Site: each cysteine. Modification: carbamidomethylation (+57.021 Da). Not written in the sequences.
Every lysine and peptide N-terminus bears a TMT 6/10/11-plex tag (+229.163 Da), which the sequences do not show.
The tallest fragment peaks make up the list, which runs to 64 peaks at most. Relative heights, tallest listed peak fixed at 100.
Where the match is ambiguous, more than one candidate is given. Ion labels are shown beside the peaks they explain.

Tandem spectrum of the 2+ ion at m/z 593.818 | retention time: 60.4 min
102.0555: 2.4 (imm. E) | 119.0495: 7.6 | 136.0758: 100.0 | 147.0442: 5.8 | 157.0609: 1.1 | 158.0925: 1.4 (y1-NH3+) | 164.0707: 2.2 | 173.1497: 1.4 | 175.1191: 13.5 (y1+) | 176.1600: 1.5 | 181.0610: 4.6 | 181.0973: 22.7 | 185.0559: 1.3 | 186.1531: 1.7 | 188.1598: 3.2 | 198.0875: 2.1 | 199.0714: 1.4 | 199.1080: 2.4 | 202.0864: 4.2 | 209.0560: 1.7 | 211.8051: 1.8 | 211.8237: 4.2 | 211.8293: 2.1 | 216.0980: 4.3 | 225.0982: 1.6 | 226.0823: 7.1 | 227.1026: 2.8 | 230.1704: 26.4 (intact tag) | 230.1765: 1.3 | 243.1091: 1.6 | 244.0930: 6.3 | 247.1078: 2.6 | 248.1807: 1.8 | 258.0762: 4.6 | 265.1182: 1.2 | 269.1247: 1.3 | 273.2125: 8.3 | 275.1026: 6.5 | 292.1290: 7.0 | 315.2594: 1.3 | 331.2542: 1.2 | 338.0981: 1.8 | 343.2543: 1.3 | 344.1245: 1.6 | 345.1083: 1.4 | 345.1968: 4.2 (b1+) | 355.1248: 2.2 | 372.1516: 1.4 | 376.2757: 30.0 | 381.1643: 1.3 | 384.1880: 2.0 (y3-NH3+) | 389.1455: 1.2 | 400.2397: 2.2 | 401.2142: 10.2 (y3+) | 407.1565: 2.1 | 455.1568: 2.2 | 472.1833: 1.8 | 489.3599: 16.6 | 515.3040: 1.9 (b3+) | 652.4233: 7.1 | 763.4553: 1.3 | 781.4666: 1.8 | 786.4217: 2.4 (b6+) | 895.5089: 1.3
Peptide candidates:
#1 DIGVGDPER (0.90)
Monoisotopic mass: 1185.6193 Da; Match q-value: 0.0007; Protein match: Dipeptidase B, isoform A (Dip-B, Q9VFQ9); Location: 176-184; Observed mass: 1185.621 Da; Residues the ladder does not order: I2-G3, V4-D6, P7-E8

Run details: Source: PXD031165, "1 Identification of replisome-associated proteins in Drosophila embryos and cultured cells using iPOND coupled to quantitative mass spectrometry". The sample was taken from Drosophila melanogaster. Sample conditions: material: whole embryos; time: 3-5 h after egg laying (post-MZT); extract: iPOND streptavidin pull-down of EdU-labelled nascent chromatin; multiplexed conditions: EdU pulse and thymidine chase replicates. Protease used: trypsin. Precursor fragmentation: HCD.